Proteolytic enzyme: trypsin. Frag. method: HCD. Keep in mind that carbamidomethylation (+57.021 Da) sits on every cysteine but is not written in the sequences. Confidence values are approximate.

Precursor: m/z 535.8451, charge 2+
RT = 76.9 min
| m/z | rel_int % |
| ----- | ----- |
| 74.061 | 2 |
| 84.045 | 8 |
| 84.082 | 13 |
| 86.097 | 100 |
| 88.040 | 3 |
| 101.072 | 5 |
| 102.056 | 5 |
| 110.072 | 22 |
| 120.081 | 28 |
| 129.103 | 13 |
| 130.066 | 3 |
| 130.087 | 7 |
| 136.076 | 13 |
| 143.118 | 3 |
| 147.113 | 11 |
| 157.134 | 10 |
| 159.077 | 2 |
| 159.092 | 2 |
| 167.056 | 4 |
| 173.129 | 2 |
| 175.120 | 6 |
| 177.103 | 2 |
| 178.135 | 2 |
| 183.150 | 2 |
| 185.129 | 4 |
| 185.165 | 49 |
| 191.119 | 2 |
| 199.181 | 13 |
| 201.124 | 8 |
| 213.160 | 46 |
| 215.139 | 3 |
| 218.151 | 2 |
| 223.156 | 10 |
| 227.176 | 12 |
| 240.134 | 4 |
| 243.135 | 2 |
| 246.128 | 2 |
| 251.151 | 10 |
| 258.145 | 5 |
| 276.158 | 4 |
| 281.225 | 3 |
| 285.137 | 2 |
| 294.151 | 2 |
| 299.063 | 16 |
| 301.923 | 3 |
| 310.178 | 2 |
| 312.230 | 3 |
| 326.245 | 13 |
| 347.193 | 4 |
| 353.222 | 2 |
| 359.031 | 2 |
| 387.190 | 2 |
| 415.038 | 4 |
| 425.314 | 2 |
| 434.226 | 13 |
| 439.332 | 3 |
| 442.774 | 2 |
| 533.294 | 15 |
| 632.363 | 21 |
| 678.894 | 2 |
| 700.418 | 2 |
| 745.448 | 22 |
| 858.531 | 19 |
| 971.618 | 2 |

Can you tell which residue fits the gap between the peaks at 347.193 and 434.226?
The peaks are 87.033 apart, matching serine (S) with residue mass 87.032.

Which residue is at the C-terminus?
Lysine [K].

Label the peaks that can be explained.
imm(E-H2O) (84.05), imm(K-NH3) (84.08), imm(L/I) (86.10), imm(E) (102.06), y1-H2O+ (129.10), y1-NH3+ (130.09), y1+ (147.11), internal SA (159.08), a2+ (185.17), internal LI-CO (199.18), b2+ (213.16), internal LI (227.18), y2-H2O+ (258.15), y2+ (276.16), internal LVV (312.23), b3+ (326.25), y3+ (347.19), internal VSAE (387.19), internal ILVV (425.31), y4+ (434.23), b4+ (439.33), y5+ (533.29), y6+ (632.36), y7+ (745.45), y8+ (858.53), y9+ (971.62)

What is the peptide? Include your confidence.
VLILVVSAEK [secure, 99%]

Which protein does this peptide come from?
Diphosphomevalonate decarboxylase (MVD, P53602), residues 197 to 206.